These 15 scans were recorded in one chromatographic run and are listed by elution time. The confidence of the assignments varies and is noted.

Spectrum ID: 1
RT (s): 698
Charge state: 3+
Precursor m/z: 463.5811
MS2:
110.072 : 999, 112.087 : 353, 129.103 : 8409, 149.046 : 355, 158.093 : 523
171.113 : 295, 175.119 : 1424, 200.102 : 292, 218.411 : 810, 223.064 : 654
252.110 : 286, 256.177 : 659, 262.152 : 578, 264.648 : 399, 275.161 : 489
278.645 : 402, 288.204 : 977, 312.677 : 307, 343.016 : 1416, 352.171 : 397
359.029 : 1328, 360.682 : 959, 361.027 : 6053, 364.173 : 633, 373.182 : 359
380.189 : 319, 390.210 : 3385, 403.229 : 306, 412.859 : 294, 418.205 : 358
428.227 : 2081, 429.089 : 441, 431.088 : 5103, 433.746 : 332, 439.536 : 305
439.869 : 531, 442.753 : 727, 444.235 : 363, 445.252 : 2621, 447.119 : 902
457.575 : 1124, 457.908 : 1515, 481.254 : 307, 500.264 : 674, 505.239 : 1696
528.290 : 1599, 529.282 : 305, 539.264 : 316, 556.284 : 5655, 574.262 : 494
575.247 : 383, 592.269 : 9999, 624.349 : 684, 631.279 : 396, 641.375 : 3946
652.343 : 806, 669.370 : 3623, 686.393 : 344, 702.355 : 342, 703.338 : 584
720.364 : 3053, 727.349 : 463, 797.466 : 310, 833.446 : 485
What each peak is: {"y(1) +R": 175.119, "y(2) +S": 262.152, "y(3) +Q": 390.210, "y(4) +D": 505.239, "y(5) +S": 592.269, "y(6) +K": 720.364, "y(6)^2": 360.682, "y(7) +L": 833.446, "y(8)^2 +Q": 481.254, "b(2) +RV": 256.177, "b(3) +D(cam)": 428.227, "b(4) +Q": 556.284, "b(4)^2": 278.645, "b(5) +L": 669.370, "b(6) +K": 797.466, "b(7)^2 +S": 442.753, "b(8)^2 +D": 500.264, "y(1)-17": 158.093, "y(3)-17": 373.182, "y(5)-18": 574.262, "y(5)-17": 575.247, "y(6)-18": 702.355, "y(6)-17": 703.338, "y(6)-17^2": 352.171, "b(4)-17": 539.264, "b(5)-17": 652.343, "b(7)-18^2": 433.746, "a(4)": 528.290, "a(5)": 641.375, "parent-18^3": 457.575, "parent-17^3": 457.908, "imm R-17": 112.087}
Top hit: RVD(cam)QLKSDQSR (likely, 75%); else (cam)-RVDQLKSDQSR (long shot, 15%)
The fragments leave the site open.

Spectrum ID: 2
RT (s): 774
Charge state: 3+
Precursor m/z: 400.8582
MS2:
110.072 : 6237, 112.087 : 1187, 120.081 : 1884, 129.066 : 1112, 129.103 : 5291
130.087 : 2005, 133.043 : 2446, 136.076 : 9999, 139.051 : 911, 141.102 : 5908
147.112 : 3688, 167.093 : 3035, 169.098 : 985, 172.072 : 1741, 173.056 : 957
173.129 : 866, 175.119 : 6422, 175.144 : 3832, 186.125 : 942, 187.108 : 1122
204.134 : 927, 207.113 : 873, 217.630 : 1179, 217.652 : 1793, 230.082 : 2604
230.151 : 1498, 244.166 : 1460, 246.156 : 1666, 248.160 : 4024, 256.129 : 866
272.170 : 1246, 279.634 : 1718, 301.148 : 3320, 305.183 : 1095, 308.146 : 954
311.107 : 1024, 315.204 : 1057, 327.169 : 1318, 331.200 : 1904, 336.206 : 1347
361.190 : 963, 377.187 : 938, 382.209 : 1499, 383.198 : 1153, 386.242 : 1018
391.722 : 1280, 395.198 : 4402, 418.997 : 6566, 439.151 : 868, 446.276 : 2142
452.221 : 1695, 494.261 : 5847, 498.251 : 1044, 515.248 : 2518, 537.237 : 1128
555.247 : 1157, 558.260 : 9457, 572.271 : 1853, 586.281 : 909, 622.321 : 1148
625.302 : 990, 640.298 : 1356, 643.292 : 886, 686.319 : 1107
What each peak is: {"y(1) +K": 147.112, "y(2) +T": 248.160, "y(3) +M(ox)": 395.198, "y(4) +Y": 558.260, "y(4)^2": 279.634, "y(6) +GA": 686.319, "b(1) +(cam)-K": 186.125, "b(2) +D": 301.148, "b(4) +VD": 515.248, "b(5) +G": 572.271, "y(1)-18": 129.103, "y(1)-17": 130.087, "y(2)-18": 230.151, "y(3)-64": 331.200, "y(3)-18": 377.187, "y(4)-64": 494.261, "y(6)-64": 622.321, "b(3)-18": 382.209, "b(3)-17": 383.198, "b(5)-17": 555.247, "b(6)-18": 625.302, "imm Y": 136.076}
Top hit: (cam)-KDVDGAYM(ox)TK (toss-up, 55%); else K(cam)DVDGAYM(ox)TK (long shot, 20%)
The fragments leave the site open.

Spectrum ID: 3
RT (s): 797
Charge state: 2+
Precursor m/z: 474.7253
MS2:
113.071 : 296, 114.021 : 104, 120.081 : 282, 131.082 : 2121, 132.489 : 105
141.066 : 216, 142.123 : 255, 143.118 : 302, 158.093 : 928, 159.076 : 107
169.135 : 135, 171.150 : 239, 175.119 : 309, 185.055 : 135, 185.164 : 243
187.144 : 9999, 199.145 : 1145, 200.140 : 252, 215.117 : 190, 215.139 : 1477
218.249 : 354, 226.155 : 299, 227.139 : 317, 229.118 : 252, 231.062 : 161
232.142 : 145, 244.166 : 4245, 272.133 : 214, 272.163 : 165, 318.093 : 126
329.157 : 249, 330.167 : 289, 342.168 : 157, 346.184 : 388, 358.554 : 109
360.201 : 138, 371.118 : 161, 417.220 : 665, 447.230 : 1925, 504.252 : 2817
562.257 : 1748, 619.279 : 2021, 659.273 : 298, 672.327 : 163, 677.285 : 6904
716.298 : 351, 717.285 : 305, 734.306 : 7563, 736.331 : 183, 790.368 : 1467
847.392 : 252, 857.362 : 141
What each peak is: nothing assigned
Top hit: no confident match

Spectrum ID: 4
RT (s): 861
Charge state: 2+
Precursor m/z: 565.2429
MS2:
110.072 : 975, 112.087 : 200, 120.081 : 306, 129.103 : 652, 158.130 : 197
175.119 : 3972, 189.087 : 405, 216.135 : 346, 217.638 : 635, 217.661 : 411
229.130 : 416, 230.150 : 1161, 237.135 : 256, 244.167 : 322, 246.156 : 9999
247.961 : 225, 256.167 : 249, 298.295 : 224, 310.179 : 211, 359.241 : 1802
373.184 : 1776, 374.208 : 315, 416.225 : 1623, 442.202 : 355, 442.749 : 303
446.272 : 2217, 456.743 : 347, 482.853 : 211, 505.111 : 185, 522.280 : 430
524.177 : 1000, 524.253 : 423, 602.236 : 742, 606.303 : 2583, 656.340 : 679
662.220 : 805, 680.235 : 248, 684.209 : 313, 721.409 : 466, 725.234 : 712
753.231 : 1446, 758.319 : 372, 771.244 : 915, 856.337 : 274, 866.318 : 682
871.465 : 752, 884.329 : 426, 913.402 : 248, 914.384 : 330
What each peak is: {"y(1) +R": 175.119, "y(2) +A": 246.156, "y(3) +L": 359.241, "y(4) +S": 446.272, "y(5) +C(cam)": 606.303, "y(7) +RC(triox)": 913.402, "b(3) +SER": 373.184, "b(4) +C(triox)": 524.177, "b(5) +C(cam)": 684.209, "b(6) +S": 771.244, "b(7) +L": 884.329, "y(2)-17": 229.130, "b(6)-18": 753.231, "b(7)-18": 866.318, "a(2)": 189.087, "imm R-17": 112.087}
Top hit: SERC(triox)C(cam)SLAR (very likely, 90%)

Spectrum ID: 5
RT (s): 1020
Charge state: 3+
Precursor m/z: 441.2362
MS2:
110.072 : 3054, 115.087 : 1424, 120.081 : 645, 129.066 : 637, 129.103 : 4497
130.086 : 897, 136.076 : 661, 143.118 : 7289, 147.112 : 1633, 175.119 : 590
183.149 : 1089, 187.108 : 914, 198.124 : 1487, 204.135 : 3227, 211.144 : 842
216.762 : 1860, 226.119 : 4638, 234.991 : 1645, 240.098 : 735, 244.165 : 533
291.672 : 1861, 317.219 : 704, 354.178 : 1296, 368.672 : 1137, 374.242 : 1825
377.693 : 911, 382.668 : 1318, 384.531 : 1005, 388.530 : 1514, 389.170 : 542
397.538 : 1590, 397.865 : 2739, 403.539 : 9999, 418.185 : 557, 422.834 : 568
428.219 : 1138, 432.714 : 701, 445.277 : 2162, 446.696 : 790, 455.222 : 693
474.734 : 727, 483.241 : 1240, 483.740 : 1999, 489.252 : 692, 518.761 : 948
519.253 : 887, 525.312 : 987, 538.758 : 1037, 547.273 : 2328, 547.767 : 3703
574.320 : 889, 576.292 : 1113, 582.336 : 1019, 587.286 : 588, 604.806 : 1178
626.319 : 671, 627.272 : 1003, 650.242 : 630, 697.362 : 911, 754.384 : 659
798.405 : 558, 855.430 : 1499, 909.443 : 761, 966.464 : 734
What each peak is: nothing assigned
Top hit: unidentified

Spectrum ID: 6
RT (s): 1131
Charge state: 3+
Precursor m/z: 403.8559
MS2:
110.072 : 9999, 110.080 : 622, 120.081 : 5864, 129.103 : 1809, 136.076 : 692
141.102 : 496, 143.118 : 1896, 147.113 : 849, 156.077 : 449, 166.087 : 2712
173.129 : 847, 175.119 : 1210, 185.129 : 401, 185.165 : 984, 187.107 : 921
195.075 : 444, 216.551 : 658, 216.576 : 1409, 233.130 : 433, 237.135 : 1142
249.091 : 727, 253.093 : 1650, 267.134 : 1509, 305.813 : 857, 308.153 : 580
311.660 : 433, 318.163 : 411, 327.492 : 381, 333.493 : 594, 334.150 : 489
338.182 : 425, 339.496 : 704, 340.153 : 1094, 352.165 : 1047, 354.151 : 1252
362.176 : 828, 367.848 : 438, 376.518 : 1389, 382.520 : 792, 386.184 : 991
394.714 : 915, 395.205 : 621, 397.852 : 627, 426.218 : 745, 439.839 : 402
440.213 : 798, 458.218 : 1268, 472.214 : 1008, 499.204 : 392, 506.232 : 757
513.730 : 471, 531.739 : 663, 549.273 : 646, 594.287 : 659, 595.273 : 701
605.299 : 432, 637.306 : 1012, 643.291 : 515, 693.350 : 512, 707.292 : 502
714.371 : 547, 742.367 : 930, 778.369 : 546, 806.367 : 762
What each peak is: {"y(1) +F": 166.087, "y(2) +T": 267.134, "b(2) +HD": 253.093, "b(3) +V": 352.165, "b(4) +M(ox)": 499.204, "b(6) +AH": 707.292, "b(6)^2": 354.151, "b(7) +V": 806.367, "b(8)^2 +H": 472.214, "y(3)-18": 386.184, "y(5)-18^2": 311.660, "y(6)-18": 693.350, "b(3)-18": 334.150, "b(7)-64": 742.367, "b(9)-18^2": 513.730, "a(7)": 778.369, "parent-64^3": 382.520, "parent-18^3": 397.852, "internal HV": 237.135, "internal VHT": 338.182, "imm H": 110.072, "imm F": 120.081}
Top hit: HDVM(ox)AHVHTF (near certain, 98%)

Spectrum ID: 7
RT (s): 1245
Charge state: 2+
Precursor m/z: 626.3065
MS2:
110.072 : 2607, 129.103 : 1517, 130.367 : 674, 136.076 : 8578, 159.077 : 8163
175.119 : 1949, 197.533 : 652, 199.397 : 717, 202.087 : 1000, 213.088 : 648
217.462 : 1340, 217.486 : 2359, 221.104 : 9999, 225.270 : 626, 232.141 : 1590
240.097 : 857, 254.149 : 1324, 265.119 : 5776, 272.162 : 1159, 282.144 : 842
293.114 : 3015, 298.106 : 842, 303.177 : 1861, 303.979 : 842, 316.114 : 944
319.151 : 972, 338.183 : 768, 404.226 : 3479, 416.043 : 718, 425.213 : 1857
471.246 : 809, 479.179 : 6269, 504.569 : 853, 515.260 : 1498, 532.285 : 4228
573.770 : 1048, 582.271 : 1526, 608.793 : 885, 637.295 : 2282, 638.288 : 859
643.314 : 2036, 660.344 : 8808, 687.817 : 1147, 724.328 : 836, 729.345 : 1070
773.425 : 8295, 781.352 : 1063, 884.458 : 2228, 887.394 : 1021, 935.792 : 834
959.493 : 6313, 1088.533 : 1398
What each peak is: {"y(1) +R": 175.119, "y(2) +G": 232.141, "y(3) +A": 303.177, "y(4) +T": 404.226, "y(5) +Q": 532.285, "y(6) +Q": 660.344, "y(7) +L": 773.425, "y(8) +E(cam)": 959.493, "y(9) +E": 1088.533, "b(2) +YE": 293.114, "b(3) +E(cam)": 479.179, "y(5)-17": 515.260, "y(6)-17": 643.314, "y(8)-18^2": 471.246, "a(2)": 265.119, "internal EE(cam)-18": 298.106, "internal EE(cam)": 316.114, "imm Y": 136.076}
Top hit: YEE(cam)LQQTAGR (very likely, 90%)

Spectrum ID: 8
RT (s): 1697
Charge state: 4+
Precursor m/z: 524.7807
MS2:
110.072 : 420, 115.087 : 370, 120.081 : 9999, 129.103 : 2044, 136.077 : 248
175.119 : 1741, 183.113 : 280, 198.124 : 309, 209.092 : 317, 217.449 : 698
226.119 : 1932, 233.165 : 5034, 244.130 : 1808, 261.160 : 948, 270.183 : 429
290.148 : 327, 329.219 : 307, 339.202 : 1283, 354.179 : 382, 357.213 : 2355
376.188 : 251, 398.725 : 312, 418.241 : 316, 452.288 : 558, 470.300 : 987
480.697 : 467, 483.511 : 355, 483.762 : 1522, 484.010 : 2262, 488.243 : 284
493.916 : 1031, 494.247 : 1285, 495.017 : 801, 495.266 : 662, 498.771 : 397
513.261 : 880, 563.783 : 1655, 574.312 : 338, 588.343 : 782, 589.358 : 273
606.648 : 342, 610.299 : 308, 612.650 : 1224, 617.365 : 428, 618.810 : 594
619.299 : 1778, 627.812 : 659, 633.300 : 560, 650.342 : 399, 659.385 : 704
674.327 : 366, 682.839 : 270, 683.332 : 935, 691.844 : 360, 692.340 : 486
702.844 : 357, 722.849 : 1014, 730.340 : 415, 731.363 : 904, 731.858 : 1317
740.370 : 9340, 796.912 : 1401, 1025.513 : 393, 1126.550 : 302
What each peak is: {"y(1) +R": 175.119, "y(2) +D": 290.148, "y(3) +K": 418.241, "y(5) +GI": 588.343, "y(6) +A": 659.385, "y(7)^2 +H": 398.725, "y(9) +GD(cam)": 1025.513, "y(9)^2": 513.261, "y(10)^2 +T": 563.783, "y(11)^2 +Q": 627.812, "y(12)^2 +Q": 691.844, "y(13)^2 +P": 740.370, "y(13)^3": 493.916, "y(14)^2 +L": 796.912, "y(15)^3 +K": 574.312, "y(16)^3 +D": 612.650, "y(17)^3 +L": 650.342, "b(2) +FL": 261.160, "b(3) +D": 376.188, "b(5) +KL": 617.365, "y(11)-18^2": 618.810, "y(11)-17^2": 619.299, "y(12)-18^2": 682.839, "y(12)-17^2": 683.332, "y(13)-18^2": 731.363, "y(13)-17^2": 731.858, "b(4)-17^2": 244.130, "a(2)": 233.165, "internal PQ-28": 198.124, "internal PQ": 226.119, "internal LPQ": 339.202, "internal PQQ": 354.179, "internal LDK": 357.213, "internal LDKL": 470.300, "imm H": 110.072, "imm F": 120.081, "y(13)^3 M+1": 494.247, "y(12)^2 M+1": 692.340}
Top hit: FLDKLPQQTGD(cam)HAGIKDR (toss-up, 60%); else FLDKLPQQTGDH(cam)AGIKDR (long shot, 10%)
The fragments leave the site open.

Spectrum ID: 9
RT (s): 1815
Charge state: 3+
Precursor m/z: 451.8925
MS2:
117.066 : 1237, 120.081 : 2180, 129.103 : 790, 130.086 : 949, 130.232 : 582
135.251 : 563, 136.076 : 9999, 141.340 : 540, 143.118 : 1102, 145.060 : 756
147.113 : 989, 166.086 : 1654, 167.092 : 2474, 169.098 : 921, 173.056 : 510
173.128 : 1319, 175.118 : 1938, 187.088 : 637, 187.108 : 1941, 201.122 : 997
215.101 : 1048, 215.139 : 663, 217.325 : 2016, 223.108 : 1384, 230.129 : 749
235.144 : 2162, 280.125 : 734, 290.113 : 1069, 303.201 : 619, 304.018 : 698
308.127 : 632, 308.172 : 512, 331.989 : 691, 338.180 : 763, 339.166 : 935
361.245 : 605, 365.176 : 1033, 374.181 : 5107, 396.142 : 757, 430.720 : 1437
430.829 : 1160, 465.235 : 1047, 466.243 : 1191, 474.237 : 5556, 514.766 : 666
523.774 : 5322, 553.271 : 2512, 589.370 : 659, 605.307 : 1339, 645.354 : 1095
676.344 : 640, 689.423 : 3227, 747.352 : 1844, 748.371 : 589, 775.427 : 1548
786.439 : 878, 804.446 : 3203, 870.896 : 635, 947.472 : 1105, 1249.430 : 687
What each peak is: {"y(1) +R": 175.118, "y(4) +SGF": 466.243, "y(5) +S": 553.271, "y(6) +H(cam)": 747.352, "y(6)^2": 374.181, "y(7)^2 +I": 430.720, "y(8) +S": 947.472, "y(8)^2": 474.237, "y(9)^2 +V": 523.774, "y(10)^2 +Y": 605.307, "b(2) +GS": 145.060, "b(3) +Y": 308.127, "y(6)-18^2": 365.176, "y(8)-18^2": 465.235, "y(9)-18^2": 514.766, "b(3)-18": 290.113, "a(2)": 117.066, "a(3)": 280.125, "internal VS-18": 169.098, "internal SI-28": 173.128, "internal VS": 187.108, "internal SI": 201.122, "internal IH(cam)": 308.172, "imm F": 120.081, "imm Y": 136.076}
Top hit: GSYVSIH(cam)SSGFR (very likely, 90%)

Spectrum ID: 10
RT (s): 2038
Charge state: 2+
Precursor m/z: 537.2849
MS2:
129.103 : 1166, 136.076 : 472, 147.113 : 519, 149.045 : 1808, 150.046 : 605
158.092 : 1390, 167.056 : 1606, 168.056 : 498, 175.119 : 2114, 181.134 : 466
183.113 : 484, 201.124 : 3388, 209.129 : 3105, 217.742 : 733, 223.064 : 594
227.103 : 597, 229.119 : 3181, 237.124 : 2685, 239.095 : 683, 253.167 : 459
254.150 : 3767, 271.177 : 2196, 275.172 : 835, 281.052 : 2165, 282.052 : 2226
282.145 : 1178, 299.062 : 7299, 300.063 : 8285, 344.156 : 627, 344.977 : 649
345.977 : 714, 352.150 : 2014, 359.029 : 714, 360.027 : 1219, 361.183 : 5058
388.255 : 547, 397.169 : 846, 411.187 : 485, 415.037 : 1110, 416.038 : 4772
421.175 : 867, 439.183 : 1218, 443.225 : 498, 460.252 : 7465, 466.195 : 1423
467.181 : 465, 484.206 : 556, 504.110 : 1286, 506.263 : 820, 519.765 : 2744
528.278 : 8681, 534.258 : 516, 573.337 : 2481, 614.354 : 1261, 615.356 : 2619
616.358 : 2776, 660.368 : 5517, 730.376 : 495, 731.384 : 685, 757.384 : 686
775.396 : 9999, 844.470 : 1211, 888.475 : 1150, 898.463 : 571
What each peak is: {"y(1) +R": 175.119, "y(3) +GE": 361.183, "y(4) +V": 460.252, "y(5) +I": 573.337, "y(6) +S": 660.368, "y(7) +D": 775.396, "y(8) +L": 888.475, "y(3)-17": 344.156, "y(4)-17": 443.225, "y(7)-18": 757.384, "b(2)-17": 282.145, "b(3)-17": 397.169, "b(4)-17": 484.206, "a(1)": 158.092, "a(2)": 271.177, "parent-18^2": 528.278}
Top hit: (cam)-QLDSIVGER (likely, 80%)

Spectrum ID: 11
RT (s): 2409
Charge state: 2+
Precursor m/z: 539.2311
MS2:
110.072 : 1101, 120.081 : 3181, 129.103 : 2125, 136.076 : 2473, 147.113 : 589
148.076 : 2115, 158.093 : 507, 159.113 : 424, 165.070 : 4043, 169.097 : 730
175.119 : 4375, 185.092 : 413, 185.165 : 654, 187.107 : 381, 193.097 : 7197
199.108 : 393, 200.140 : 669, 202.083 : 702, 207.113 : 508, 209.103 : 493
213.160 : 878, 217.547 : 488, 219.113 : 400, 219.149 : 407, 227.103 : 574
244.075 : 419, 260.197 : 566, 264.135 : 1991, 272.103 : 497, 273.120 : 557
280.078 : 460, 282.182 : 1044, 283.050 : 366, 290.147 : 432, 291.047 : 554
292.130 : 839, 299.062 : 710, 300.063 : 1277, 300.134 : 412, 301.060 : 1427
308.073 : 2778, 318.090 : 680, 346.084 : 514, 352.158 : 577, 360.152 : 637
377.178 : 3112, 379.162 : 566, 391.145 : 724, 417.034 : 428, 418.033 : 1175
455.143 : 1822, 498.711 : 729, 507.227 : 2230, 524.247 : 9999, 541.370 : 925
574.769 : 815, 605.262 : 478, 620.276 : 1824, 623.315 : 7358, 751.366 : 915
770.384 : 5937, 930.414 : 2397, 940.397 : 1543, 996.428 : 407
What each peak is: {"y(1) +R": 175.119, "y(2) +D": 290.147, "y(3) +S": 377.178, "y(4) +F": 524.247, "y(5) +V": 623.315, "y(6) +F": 770.384, "y(7) +C(cam)": 930.414, "b(2) +M(ox)C(cam)": 308.073, "b(3) +F": 455.143, "y(1)-17": 158.093, "y(2)-17": 273.120, "y(3)-17": 360.152, "b(2)-64": 244.075, "b(3)-64": 391.145, "a(2)": 280.078, "parent-64^2": 507.227, "imm F": 120.081}
Top hit: M(ox)C(cam)FVFSDR (near certain, 99%)

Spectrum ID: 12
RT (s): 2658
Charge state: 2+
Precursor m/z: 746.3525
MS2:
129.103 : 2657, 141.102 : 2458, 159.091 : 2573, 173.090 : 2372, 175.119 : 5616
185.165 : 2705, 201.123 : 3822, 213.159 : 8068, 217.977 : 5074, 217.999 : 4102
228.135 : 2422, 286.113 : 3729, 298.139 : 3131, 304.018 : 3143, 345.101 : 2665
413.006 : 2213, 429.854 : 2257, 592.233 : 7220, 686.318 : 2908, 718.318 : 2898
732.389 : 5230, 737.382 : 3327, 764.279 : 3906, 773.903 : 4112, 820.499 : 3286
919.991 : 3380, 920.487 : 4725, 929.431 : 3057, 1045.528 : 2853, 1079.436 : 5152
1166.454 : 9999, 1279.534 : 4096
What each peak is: {"y(1) +R": 175.119, "y(4) +PC(cam)C(cam)": 592.233, "y(5) +D(cam)": 764.279, "y(9)": 1166.454, "y(10) +I": 1279.534, "b(2) +VL": 213.159, "a(2)": 185.165}
Top hit: VLISDSLD(cam)PC(cam)C(cam)R (likely, 75%)

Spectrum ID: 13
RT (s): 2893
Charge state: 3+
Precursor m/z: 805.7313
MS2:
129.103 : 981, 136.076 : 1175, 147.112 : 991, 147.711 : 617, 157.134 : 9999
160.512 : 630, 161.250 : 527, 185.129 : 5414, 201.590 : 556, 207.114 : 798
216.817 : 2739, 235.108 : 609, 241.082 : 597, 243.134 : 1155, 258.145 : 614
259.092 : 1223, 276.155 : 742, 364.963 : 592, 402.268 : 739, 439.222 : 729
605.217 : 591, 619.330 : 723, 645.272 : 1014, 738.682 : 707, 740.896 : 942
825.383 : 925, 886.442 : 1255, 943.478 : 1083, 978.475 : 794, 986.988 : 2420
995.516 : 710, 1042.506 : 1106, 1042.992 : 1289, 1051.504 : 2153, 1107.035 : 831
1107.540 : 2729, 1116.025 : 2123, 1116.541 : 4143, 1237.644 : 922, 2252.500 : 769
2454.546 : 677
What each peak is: {"y(1) +K": 147.112, "y(2) +E": 276.155, "y(3) +Y": 439.222, "y(7)": 995.516, "y(9) +GK(cam)": 1237.644, "y(9)^2": 619.330, "y(13)^2": 886.442, "y(14)^2 +N": 943.478, "y(15)^2 +S": 986.988, "y(16)^2 +E": 1051.504, "y(17)^2 +E": 1116.025, "b(2) +AL": 185.129, "y(1)-18": 129.103, "y(2)-18": 258.145, "y(7)-17": 978.475, "y(16)-18^2": 1042.506, "y(16)-17^2": 1042.992, "y(17)-18^2": 1107.035, "a(2)": 157.134, "internal EE-18": 241.082, "internal LE": 243.134, "internal EE": 259.092, "imm Y": 136.076}
Top hit: ALEESNYELEGK(cam)IKEWYEK (likely, 70%)

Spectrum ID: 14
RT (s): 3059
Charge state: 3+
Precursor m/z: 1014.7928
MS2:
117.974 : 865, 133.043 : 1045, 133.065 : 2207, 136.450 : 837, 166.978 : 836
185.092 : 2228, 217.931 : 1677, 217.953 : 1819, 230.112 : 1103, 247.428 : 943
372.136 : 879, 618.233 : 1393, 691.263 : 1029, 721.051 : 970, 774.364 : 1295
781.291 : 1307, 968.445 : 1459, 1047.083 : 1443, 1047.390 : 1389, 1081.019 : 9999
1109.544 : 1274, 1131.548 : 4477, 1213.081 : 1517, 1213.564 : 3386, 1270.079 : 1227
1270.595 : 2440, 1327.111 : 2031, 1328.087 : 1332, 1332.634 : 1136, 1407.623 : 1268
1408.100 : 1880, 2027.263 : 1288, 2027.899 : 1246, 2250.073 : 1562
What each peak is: {"y(12)^2": 774.364, "y(15)^2 +FQL": 968.445, "y(17)^2 +PQ": 1081.019, "y(18)^2 +T": 1131.548, "y(19)^2 +Y": 1213.081, "y(20)^2 +N": 1270.079, "y(21)^2 +N": 1327.111, "b(2) +(cam)-AT": 230.112, "b(5) +C(cam)NN": 618.233, "b(6) +Y": 781.291, "b(3)-18": 372.136, "internal PS": 185.092, "imm C(cam)": 133.043}
Top hit: (cam)-ATC(cam)NNYTPQFQLRPSYSSC(cam)FPQYR (toss-up, 40%)

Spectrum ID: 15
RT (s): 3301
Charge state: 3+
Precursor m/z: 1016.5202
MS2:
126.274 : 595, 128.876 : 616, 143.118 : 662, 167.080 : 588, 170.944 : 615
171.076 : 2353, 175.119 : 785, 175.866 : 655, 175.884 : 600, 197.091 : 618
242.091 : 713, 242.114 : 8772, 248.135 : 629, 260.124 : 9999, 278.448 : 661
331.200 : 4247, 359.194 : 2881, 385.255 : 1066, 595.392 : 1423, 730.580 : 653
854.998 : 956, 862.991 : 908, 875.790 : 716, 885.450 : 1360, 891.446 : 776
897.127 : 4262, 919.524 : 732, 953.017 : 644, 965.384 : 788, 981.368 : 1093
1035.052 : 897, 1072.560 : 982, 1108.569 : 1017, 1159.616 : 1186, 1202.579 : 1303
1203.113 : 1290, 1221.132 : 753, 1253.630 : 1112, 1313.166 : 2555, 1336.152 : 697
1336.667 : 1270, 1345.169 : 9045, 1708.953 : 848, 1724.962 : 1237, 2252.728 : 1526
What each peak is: {"y(1) +R": 175.119, "y(3) +PL": 385.255, "y(5) +PL": 595.392, "y(10)": 1159.616, "y(15)": 1724.962, "y(15)^2": 862.991, "y(18)^2 +SQE": 1035.052, "y(19)^2 +M(ox)": 1108.569, "y(24)^2": 1345.169, "b(3) +TSA": 260.124, "b(4) +V": 359.194, "y(24)-17^2": 1336.667, "b(2)-18": 171.076, "b(3)-18": 242.114, "a(4)": 331.200}
Top hit: TSAVPSTSTM(ox)SQEPELLISGM(diox)EKPLPLR (toss-up, 40%)

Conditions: The analysed material came from Homo sapiens. Proteolysis was carried out with trypsin. The instrument in this experiment was Q Exactive; ions were fragmented by HCD.